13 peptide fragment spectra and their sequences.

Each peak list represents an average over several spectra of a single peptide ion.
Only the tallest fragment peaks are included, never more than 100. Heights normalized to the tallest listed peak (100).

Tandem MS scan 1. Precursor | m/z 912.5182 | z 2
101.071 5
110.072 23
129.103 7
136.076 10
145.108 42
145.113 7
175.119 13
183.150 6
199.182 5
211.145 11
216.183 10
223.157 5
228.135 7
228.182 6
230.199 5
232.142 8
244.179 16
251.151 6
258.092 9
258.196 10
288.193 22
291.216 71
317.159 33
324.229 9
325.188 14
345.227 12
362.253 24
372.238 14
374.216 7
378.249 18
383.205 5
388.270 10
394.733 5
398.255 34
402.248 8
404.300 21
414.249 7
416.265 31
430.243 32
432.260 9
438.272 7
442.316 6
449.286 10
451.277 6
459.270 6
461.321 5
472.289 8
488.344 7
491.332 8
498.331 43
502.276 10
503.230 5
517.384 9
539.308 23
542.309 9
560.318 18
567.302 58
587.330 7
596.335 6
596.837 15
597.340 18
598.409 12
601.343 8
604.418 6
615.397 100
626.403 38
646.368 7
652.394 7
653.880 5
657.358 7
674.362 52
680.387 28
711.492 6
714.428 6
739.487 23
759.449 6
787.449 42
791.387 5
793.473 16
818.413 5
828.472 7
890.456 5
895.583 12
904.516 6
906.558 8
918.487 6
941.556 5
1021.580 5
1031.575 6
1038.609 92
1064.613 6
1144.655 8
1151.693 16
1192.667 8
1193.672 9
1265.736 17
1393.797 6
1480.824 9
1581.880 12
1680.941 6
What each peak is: immonium H (110.072), whole tag (145.108), int(GVA) (228.135), y1 (291.216), b2 (317.159), int(PGVA) (325.188), y2-NH3 (345.227), y2 (362.253), a3 (402.248), b3 (430.243), y3 (461.321), a4 (539.308), b4 (567.302), y5 (615.397), a5 (652.394), b5 (680.387), y7 (787.449), b6 (793.473), b7 (906.558), y8 (918.487), y9 (1031.575), y10 (1144.655)
Proposed peptide: (itraq4)-GDIHILLMGDPGVAK(itraq4) - 99%
Calculated monoisotopic mass: 1823.0219 Da; Backbone bonds with an ion: 11 of 14

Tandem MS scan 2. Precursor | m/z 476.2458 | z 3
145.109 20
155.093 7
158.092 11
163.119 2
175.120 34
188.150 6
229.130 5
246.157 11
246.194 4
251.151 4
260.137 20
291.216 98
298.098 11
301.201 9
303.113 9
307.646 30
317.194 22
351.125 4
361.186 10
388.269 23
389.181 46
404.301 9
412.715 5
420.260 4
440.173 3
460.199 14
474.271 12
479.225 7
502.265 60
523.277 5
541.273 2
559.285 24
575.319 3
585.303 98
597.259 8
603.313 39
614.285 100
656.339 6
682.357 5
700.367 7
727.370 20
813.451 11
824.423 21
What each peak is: whole tag (145.109), y1-NH3 (158.092), y1 (175.120), y2-NH3 (229.130), y2 (246.157), int(LH) (251.151), b1 (260.137), int(HC(cam)) (298.098), int(C(cam)AA) (303.113), y5 2+ (307.646), y3 (317.194), a2 (361.186), b2 (389.181), y7 2+ (412.715), int(HC(cam)AA) (440.173), y4-NH3 (460.199), a3 (474.271), b3 (502.265), a4 (575.319), b4-H2O (585.303), y5-NH3 (597.259), b4 (603.313), y5 (614.285), b5-H2O (682.357), b5 (700.367), y6 (727.370), b6 (813.451), y7 (824.423)
Proposed peptide: (itraq4)-DELTPLHC(cam)AAR - 99%
Calculated monoisotopic mass: 1425.7156 Da; Backbone bonds with an ion: 9 of 10

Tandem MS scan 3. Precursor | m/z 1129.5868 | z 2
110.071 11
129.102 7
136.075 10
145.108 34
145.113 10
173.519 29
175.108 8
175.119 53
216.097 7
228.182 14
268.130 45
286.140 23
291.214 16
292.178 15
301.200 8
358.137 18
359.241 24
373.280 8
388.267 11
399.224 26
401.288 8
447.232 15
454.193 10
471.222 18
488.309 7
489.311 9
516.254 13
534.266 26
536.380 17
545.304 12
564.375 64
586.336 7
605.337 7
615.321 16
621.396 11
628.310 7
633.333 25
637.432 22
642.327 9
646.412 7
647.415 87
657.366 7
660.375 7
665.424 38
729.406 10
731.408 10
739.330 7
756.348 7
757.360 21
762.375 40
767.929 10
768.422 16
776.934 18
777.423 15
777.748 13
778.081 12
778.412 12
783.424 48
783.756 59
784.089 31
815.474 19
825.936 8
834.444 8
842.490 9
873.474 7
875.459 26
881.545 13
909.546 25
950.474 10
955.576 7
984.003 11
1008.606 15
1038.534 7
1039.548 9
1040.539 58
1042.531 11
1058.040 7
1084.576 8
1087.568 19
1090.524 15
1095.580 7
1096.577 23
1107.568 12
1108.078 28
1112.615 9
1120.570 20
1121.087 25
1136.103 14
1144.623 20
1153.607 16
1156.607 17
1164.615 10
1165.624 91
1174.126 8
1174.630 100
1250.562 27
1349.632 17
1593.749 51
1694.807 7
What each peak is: whole tag (145.108), y1 (175.119), b1 (292.178), y3 (359.241), a2 (536.380), y5 (545.304), b2 (564.375), a3 (637.432), b3-H2O (647.415), b3 (665.424), y8 (873.474), a5 (881.545), b5 (909.546), b14 2+ (950.474), y16 2+ (984.003), b6 (1008.606), b16 2+ (1042.531), y10 (1090.524), precursor-H2O 2+ (1120.570), precursor-NH3 2+ (1121.087), y11 (1250.562), y12 (1349.632), y14 (1593.749), y15 (1694.807)
Proposed peptide: (itraq4)-FK(itraq4)TPFVC(cam)GC(cam)TNLGEALR - 99%
Calculated monoisotopic mass: 2257.1591 Da; Backbone bonds with an ion: 10 of 16

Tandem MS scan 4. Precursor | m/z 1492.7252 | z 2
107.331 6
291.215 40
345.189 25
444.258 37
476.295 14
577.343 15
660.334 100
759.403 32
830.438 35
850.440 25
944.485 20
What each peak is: y1 (291.215), b2 (345.189), b3 (444.258), y4 (476.295), y5 (577.343), b5 (660.334), b6 (759.403), b7 (830.438), y8 (850.440), b8 (944.485)
Proposed peptide: (itraq4)-AEVTDVANAVLDGTDC(cam)VM(ox)LSGETAGGK(itraq4) - 90%
Calculated monoisotopic mass: 2983.4358 Da; Backbone bonds with an ion: 10 of 26

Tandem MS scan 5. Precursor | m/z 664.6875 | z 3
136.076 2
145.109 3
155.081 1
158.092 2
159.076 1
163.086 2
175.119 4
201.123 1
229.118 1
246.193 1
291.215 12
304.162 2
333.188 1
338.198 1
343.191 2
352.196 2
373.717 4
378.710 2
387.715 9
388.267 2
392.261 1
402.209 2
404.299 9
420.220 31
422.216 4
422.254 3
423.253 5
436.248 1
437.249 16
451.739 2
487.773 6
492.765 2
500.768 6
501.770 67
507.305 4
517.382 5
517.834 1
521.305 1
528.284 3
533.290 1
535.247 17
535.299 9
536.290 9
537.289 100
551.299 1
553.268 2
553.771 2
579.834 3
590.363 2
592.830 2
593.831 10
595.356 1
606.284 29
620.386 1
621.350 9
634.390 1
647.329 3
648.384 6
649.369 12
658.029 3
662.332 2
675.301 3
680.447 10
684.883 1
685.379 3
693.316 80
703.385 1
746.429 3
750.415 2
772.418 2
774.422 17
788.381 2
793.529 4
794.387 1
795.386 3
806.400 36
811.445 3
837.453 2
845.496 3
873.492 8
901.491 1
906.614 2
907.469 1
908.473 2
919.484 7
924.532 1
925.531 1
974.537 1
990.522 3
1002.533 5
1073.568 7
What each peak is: whole tag (145.109), y1-NH3 (158.092), int(SA) (159.076), y1 (175.119), int(VT) (201.123), int(VE) (229.118), y3 (333.188), b5-H2O 2+ (343.191), b5 2+ (352.196), b6-H2O 2+ (378.710), b6 2+ (387.715), y4-H2O (402.209), y4 (420.220), b7 2+ (437.249), b8-H2O 2+ (492.765), b8 2+ (501.770), b9-H2O 2+ (528.284), y5 (535.247), b9 2+ (537.289), b10 2+ (593.831), y6 (606.284), y7-H2O (675.301), b12-H2O 2+ (684.883), b5-H2O (685.379), y7 (693.316), b5 (703.385), a6 (746.429), b6 (774.422), y8 (806.400), a7 (845.496), b7 (873.492), y9 (919.484), a8 (974.537), y10 (990.522), b8 (1002.533), b9 (1073.568)
Proposed peptide: (itraq4)-DRVTSAVEALLSADSASR - 99%
Calculated monoisotopic mass: 1991.0405 Da; Backbone bonds with an ion: 12 of 17

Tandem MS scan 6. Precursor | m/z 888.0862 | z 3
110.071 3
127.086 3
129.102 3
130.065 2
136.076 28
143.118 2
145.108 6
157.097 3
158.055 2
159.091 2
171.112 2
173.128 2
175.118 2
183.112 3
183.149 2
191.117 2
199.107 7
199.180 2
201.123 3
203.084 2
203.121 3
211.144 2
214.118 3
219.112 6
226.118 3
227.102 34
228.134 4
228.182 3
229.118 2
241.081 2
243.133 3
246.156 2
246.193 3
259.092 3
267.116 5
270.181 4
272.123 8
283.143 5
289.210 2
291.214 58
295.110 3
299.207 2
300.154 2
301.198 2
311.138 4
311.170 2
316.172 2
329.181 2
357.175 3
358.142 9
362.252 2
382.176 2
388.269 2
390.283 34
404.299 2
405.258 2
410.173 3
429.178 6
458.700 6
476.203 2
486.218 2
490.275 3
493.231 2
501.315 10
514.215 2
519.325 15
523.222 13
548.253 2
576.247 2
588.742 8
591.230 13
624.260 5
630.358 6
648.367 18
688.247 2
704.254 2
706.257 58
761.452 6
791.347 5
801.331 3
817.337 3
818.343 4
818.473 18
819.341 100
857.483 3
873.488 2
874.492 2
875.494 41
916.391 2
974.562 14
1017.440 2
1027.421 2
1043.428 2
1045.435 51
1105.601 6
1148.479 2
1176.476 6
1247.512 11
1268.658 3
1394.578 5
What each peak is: int(VG-CO) (129.102), immonium Y (136.076), int(GL-CO) (143.118), whole tag (145.108), int(VG) (157.097), int(GL) (171.112), int(LP-CO) (183.149), int(AF-CO) (191.117), int(PE-CO) (199.107), int(DL-CO) (201.123), int(MA) (203.084), int(LP) (211.144), int(VGG) (214.118), int(AF) (219.112), int(PE) (227.102), int(GGL) (228.134), int(DL) (229.118), int(EE-H2O) (241.081), int(LE) (243.133), int(EE) (259.092), int(YM-CO) (267.116), int(FY-CO) (283.143), y1 (291.214), int(YM) (295.110), int(GLE) (300.154), int(FY) (311.138), b2 (316.172), int(GGLE) (357.175), int(PEM) (358.142), int(AFY) (382.176), y2 (390.283), int(PEMA) (429.178), b3 (476.203), y3-H2O (501.315), y3 (519.325), int(PEMAF) (576.247), b4 (591.230), y4-H2O (630.358), y4 (648.367), b5-H2O (688.247), b5 (706.257), y5 (761.452), a6 (791.347), b6-H2O (801.331), y6 (818.473), b6 (819.341), y7-H2O (857.483), y7 (875.494), b7 (916.391), y8 (974.562), a8 (1017.440), b8-H2O (1027.421), b8 (1045.435), y9 (1105.601), a9 (1148.479), b9 (1176.476), b10 (1247.512), y10 (1268.658), b11 (1394.578)
Proposed peptide: (itraq4)-GNC(cam)DDLPEMAFYMVGGLEEVK(itraq4) - 99%
Calculated monoisotopic mass: 2661.2368 Da; Backbone bonds with an ion: 19 of 20

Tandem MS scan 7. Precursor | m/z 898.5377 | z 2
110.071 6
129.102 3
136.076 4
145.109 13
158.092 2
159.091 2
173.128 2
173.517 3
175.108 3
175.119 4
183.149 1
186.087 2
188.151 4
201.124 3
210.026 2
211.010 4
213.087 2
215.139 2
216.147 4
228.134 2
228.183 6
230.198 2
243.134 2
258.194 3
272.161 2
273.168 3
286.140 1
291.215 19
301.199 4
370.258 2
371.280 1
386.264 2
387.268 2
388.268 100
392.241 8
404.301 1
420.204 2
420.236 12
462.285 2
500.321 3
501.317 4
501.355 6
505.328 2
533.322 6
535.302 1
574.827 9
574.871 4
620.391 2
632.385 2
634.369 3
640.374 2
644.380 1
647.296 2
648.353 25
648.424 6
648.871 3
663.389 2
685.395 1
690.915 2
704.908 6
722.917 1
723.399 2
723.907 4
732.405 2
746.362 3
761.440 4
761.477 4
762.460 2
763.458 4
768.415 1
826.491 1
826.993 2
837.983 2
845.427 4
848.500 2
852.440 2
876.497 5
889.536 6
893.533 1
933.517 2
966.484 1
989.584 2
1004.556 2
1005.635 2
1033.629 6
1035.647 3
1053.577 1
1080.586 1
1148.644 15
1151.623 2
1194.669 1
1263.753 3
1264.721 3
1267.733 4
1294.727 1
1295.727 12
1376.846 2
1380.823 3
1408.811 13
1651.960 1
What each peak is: whole tag (145.109), a1 (188.151), b1 (216.147), b2 (273.168), y1 (291.215), y2-H2O (370.258), y2 (388.268), a3 (392.241), b3 (420.236), int(DLK(itraq4)) (501.317), y3 (501.355), a4 (505.328), b4 (533.322), int(K(itraq4)DF) (535.302), b8 2+ (574.827), y7 2+ (574.871), y8 2+ (632.385), b5 (648.353), y4 (648.424), b10 2+ (704.908), b6 (761.440), y10 2+ (762.460), y5 (763.458), precursor-H2O 2+ (889.536), a7 (1005.635), b7 (1033.629), y6 (1035.647), b8 (1148.644), y8 (1263.753), a9 (1267.733), b9 (1295.727), y9 (1376.846), a10 (1380.823), b10 (1408.811)
Proposed peptide: (itraq4)-AGFLDLK(itraq4)DFLPK(itraq4) - 99%
Calculated monoisotopic mass: 1795.0609 Da; Backbone bonds with an ion: 11 of 11

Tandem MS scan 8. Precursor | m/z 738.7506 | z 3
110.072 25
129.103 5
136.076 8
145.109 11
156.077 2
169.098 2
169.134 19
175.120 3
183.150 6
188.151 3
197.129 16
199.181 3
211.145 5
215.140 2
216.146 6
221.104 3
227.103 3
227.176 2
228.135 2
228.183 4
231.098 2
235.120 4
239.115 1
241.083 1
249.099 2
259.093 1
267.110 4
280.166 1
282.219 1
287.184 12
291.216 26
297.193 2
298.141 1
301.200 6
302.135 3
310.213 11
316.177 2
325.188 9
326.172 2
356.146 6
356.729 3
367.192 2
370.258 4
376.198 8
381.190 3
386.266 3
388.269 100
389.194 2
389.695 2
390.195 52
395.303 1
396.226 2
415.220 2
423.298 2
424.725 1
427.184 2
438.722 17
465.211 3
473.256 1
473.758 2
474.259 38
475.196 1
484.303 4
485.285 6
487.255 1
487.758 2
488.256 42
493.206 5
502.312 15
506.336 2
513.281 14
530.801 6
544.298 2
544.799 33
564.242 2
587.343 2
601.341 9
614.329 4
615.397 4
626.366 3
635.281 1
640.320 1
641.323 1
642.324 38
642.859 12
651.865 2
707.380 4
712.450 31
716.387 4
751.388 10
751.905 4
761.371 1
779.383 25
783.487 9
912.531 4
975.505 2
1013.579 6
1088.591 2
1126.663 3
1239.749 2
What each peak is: immonium H (110.072), whole tag (145.109), int(AP) (169.098), int(PV-CO) (169.134), int(PL-CO) (183.150), a1 (188.151), int(PV) (197.129), int(LL-CO) (199.181), int(PL) (211.145), int(LT) (215.140), b1 (216.146), int(PE) (227.103), int(LL) (227.176), int(LN) (228.135), int(TE) (231.098), int(HP) (235.120), int(EH-CO) (239.115), int(EE-H2O) (241.083), int(EH-H2O) (249.099), int(EE) (259.093), int(EH) (267.110), b2 (287.184), y1 (291.216), int(APE) (298.141), int(TEA) (302.135), int(PVL) (310.213), int(PLN) (325.188), int(PEE) (356.146), y5 2+ (356.729), y2-H2O (370.258), b6-H2O 2+ (381.190), y2 (388.269), b6 2+ (390.195), int(APLN) (396.226), int(LTEA) (415.220), int(PVLL) (423.298), int(APEE) (427.184), b7 2+ (438.722), y3-H2O (484.303), y3-NH3 (485.285), b8 2+ (488.256), int(PEEH) (493.206), y3 (502.312), b4 (513.281), b9 2+ (544.799), b10 2+ (601.341), a5 (614.329), y4 (615.397), b5 (642.324), b11-H2O 2+ (642.859), b11 2+ (651.865), b12-H2O 2+ (707.380), y5 (712.450), b12 2+ (716.387), a6 (751.388), b13 2+ (751.905), b6-H2O (761.371), b6 (779.383), y6 (783.487), y7 (912.531), b8 (975.505), y8 (1013.579), b9 (1088.591), y9 (1126.663), y10 (1239.749)
Proposed peptide: (itraq4)-AAPEEHPVLLTEAPLNPK(itraq4) - 99%
Calculated monoisotopic mass: 2213.2300 Da; Backbone bonds with an ion: 16 of 17

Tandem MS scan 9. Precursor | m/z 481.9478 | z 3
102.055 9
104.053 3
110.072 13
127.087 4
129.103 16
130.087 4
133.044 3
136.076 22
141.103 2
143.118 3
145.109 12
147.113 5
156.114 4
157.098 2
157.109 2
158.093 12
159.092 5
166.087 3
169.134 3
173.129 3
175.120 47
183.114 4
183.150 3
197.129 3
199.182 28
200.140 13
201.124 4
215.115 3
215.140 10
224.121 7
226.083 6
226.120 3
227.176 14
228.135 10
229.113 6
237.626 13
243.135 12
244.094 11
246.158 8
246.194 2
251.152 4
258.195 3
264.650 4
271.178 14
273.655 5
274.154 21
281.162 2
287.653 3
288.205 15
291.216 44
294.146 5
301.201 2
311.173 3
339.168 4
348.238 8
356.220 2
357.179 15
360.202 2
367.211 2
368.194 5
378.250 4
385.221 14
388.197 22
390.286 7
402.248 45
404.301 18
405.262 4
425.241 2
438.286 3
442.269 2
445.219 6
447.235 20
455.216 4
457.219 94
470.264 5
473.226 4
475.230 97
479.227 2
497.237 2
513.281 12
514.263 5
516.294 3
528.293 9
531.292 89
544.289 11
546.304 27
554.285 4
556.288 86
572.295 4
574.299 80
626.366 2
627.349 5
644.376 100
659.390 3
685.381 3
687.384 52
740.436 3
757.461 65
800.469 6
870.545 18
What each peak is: immonium E (102.055), whole tag (145.109), y1-H2O (157.109), y1-NH3 (158.093), y1 (175.120), int(IL-CO) (199.182), int(NL-CO) (200.140), int(LE-CO) (215.140), int(EN-H2O) (226.083), int(IL) (227.176), int(NL) (228.135), int(LE) (243.135), int(EN) (244.094), a1 (246.158), y2-NH3 (271.178), b1 (274.154), y2 (288.205), int(LEN-H2O) (339.168), int(LLE) (356.220), int(LEN) (357.179), a2 (360.202), y3-NH3 (385.221), b2 (388.197), y3 (402.248), a3 (447.235), b3-H2O (457.219), int(LLEN) (470.264), b3 (475.230), y4-H2O (513.281), y4-NH3 (514.263), y4 (531.292), a4 (546.304), b4-H2O (556.288), b4 (574.299), y5-H2O (626.366), y5-NH3 (627.349), y5 (644.376), a5 (659.390), b5 (687.384), y6-NH3 (740.436), y6 (757.461), b6 (800.469), y7 (870.545)
Proposed peptide: (itraq4)-ENSVILLENLR - 99%
Calculated monoisotopic mass: 1442.8215 Da; Backbone bonds with an ion: 10 of 10

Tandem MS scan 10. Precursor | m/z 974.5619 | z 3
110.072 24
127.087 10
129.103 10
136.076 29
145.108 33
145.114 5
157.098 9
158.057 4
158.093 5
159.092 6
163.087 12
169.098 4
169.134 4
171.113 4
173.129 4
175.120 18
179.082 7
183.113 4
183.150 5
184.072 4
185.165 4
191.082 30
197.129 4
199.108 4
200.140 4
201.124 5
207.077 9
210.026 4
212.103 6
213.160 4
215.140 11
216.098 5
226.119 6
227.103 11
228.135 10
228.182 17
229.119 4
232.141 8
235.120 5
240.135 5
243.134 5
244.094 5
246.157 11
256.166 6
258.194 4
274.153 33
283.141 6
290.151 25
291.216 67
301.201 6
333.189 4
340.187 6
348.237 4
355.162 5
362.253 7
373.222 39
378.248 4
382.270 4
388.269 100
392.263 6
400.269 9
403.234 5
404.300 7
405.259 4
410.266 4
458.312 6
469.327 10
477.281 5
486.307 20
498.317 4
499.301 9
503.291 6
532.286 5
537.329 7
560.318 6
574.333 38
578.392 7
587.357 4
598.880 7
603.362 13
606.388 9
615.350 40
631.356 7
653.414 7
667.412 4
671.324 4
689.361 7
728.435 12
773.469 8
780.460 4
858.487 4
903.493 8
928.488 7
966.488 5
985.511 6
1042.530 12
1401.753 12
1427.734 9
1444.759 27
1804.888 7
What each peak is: immonium H (110.072), whole tag (145.108), a1 (246.157), b1 (274.153), y1 (291.216), int(ELP) (340.187), b2 (373.222), y2 (388.269), a3 (458.312), int(PVK(itraq4)) (469.327), b3 (486.307), y3-H2O (498.317), y3-NH3 (499.301), a4 (587.357), b8 2+ (598.880), y4 (603.362), int(PVK(itraq4)H) (606.388), b4 (615.350), b9 2+ (667.412), b5 (728.435), y6 (773.469), b11 2+ (780.460)
Proposed peptide: (itraq4)-EVIELPVK(itraq4)HPEIFESLGISQPK(itraq4) - 99%
Calculated monoisotopic mass: 2920.6639 Da; Backbone bonds with an ion: 12 of 21

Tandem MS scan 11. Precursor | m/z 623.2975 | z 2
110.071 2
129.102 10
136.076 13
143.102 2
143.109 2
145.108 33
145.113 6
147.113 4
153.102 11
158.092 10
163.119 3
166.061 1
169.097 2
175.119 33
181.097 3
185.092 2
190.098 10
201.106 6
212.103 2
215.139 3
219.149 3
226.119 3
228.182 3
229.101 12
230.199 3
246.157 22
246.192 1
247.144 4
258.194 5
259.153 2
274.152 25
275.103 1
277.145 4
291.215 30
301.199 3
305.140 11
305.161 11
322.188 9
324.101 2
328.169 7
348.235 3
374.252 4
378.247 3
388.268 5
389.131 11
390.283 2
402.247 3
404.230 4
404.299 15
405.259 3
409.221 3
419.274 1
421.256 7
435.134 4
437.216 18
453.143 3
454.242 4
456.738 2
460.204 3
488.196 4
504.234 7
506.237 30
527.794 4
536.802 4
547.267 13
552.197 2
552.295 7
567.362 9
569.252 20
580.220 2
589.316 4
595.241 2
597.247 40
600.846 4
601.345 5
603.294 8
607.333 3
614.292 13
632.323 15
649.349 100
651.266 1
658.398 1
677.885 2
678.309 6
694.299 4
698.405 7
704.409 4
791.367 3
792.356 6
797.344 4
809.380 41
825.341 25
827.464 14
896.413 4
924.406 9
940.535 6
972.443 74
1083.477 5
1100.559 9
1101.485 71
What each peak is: immonium Y (136.076), whole tag (145.108), y1-NH3 (158.092), y1 (175.119), int(PM-CO) (201.106), int(VF-CO) (219.149), int(PM) (229.101), a1 (246.157), int(VF) (247.144), b1 (274.152), y2-NH3 (305.161), y2 (322.188), int(YC(cam)) (324.101), int(PMV) (328.169), int(C(cam)PM) (389.131), y3-NH3 (404.230), a2 (409.221), y3 (421.256), b2 (437.216), int(C(cam)PMV) (488.196), int(YC(cam)PM) (552.197), y4 (552.295), a3 (569.252), b3 (597.247), precursor-H2O 2+ (614.292), y5-NH3 (632.323), y5 (649.349), b4 (694.299), y6-NH3 (792.356), a5 (797.344), y6 (809.380), b5 (825.341), a6 (896.413), b6 (924.406), y7 (972.443)
Proposed peptide: (itraq4)-EYC(cam)PMVFR - 99%
Calculated monoisotopic mass: 1244.5804 Da; Backbone bonds with an ion: 7 of 7

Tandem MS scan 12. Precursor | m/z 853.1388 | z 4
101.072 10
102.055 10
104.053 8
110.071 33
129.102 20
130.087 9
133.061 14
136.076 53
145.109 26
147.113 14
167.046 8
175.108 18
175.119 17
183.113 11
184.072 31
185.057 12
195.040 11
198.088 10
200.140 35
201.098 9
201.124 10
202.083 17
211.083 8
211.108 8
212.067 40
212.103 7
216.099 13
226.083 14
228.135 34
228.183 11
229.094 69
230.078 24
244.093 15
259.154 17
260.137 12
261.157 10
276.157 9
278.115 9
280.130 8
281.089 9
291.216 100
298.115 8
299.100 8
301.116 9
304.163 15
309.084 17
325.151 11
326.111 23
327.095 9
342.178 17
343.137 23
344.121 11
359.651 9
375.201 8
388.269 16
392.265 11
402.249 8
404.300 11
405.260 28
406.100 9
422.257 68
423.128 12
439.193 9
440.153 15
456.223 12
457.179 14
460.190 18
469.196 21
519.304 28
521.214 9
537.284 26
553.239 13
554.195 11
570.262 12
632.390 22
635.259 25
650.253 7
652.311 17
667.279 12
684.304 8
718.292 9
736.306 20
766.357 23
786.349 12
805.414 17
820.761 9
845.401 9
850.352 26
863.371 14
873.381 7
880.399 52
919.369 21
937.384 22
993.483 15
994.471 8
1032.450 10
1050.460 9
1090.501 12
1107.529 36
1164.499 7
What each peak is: immonium M (104.053), whole tag (145.109), b1 (260.137), y1 (291.216), int(LNN) (342.178), int(NNN) (343.137), int(NND) (344.121), y2 (422.257), int(LNNN) (456.223), int(NNNN) (457.179), b3 (521.214), y3 (537.284), b4 (635.259), y4 (652.311), b5-H2O (718.292), b5 (736.306), y5 (766.357), b6-CH4SO (786.349), b6 (850.352), y6-NH3 (863.371), b7-CH4SO (873.381), y6 (880.399), b7-H2O (919.369), b7 (937.384), y7 (993.483), y7 M+1 (994.471), b8-H2O (1032.450), b8 (1050.460), y8-NH3 (1090.501), y8 (1107.529)
Proposed peptide: (itraq4)-DM(ox)NNTNSLNNNNINNNNNININNDDMK(itraq4) - 99%
Calculated monoisotopic mass: 3408.5262 Da; Backbone bonds with an ion: 15 of 26

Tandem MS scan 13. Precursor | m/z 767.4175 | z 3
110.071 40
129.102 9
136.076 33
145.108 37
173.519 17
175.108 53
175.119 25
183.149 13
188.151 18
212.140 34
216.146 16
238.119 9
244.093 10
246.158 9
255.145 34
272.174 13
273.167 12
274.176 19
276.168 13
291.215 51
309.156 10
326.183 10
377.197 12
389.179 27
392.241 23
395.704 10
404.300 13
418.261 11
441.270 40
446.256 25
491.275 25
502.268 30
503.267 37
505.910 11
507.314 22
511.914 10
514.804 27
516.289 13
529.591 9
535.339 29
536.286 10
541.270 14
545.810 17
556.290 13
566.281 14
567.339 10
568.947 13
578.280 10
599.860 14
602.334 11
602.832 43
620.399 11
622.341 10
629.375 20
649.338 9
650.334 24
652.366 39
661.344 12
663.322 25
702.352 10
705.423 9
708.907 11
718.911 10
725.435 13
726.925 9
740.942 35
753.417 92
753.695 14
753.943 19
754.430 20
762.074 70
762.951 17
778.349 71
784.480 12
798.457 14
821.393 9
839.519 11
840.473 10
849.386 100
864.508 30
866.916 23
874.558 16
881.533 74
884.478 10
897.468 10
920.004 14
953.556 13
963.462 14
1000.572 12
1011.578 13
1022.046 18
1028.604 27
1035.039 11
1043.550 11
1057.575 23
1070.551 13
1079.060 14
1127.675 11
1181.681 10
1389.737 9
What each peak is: whole tag (145.108), y1 (175.119), a1 (188.151), b1 (216.146), int(AGD) (244.093), y2-NH3 (255.145), y2 (272.174), b2 (273.167), a3 (392.241), y8 2+ (441.270), b4 (491.275), y9 2+ (514.804), y5-NH3 (567.339), y11 2+ (599.860), b6 (663.322), b7 (778.349), y7 (784.480), a8 (821.393), b8 (849.386), y8-NH3 (864.508), y8 (881.533), y9-NH3 (1011.578), y9 (1028.604), y10 (1127.675), y11-NH3 (1181.681)
Proposed peptide: (itraq4)-AGFAGDDAPRAVFPSIVGRPR - 99%
Calculated monoisotopic mass: 2299.2307 Da; Backbone bonds with an ion: 13 of 20

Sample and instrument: The analysed material came from Plasmodium falciparum. These are HCD spectra.